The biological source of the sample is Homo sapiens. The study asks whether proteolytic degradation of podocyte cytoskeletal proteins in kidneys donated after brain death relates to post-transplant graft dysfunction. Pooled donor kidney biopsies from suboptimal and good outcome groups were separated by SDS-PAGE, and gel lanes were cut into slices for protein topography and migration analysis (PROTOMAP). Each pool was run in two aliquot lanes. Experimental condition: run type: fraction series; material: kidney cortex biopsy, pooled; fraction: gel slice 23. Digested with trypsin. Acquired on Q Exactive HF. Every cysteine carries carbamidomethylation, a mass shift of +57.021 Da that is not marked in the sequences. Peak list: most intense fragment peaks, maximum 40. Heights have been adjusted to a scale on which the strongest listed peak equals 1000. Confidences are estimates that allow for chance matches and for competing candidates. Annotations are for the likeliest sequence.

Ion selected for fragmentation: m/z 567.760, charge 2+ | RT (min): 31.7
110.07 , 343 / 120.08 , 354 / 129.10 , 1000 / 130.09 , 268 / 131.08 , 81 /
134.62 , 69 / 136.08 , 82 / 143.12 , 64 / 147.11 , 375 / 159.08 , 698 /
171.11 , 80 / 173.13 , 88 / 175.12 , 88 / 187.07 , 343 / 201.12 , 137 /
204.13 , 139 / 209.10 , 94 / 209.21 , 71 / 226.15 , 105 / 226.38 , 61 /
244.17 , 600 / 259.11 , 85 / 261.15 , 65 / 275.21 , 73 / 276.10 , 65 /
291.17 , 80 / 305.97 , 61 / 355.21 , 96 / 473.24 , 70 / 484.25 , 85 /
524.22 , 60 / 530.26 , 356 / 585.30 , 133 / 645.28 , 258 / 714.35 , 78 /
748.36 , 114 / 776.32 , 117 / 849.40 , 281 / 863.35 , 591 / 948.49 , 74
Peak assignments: 147.11 is y1+ +K, 244.17 is y2+ +P, 473.24 is y5+ +GGS(fo), 530.26 is y6+ +G, 645.28 is y7+ +D, 863.35 is y9+ +SM, 159.08 is b2+ +TG, 776.32 is b9+, 129.10 is y1-H2O+, 130.09 is y1-NH3+, 226.15 is y2-H2O+, 131.08 is a2+, 143.12 is int(GL-CO), 171.11 is int(GL), 173.13 is int(LS-CO), 201.12 is int(LS)
Candidate peptides:
  TGLSMDGGGS(fo)PK [0.85]
  other [0.15]
Modifications: formylation on S10 | Calculated mass: 1133.5023 Da | Backbone bonds with an ion: 8 of 11 | Organism: Homo sapiens | Residues whose order the peaks leave open: T1-G2, S4-M5